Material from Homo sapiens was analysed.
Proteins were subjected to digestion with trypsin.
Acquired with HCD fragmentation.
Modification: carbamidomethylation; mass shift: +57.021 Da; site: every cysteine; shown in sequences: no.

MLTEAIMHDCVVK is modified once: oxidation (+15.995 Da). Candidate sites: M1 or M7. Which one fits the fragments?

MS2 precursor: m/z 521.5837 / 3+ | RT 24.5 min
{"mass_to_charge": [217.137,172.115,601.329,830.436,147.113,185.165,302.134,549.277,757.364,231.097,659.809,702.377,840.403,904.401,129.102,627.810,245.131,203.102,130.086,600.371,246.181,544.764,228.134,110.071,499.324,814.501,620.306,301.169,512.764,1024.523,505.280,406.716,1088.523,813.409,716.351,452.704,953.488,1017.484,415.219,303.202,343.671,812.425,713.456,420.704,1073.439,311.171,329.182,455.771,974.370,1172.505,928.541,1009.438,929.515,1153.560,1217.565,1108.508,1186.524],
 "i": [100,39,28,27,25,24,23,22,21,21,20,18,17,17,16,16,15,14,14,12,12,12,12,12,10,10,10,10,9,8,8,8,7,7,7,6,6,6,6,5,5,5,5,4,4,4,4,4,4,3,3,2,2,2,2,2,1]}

Placement on M7 fits b2 at 245.131, y11^2 at 659.809 and y7 at 904.401; placement on M1 does not. Answer: M7 (MLTEAIM[+15.9949]HDCVVK).

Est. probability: 99%
Explained peaks:
y1	147.113
y2	246.181
y4	505.280
y5	620.306
y6	757.364
y7	904.401
y7^2	452.704
y8	1017.484
y9	1088.523
y9^2	544.764
y10	1217.565
y11^2	659.809
y12^2	716.351
b2	245.131
y1-H2O	129.102
y1-NH3	130.086
y7-CH4SO	840.403
y7-CH4SO^2	420.704
y8-CH4SO	953.488
y9-CH4SO	1024.523
y9-CH4SO^2	512.764
y10-CH4SO	1153.560
y11-CH4SO^2	627.810
a2	217.137
int. TE-CO	203.102
int. TE	231.097
int. TEA	302.134
int. LTEA	415.219
Imm-H	110.071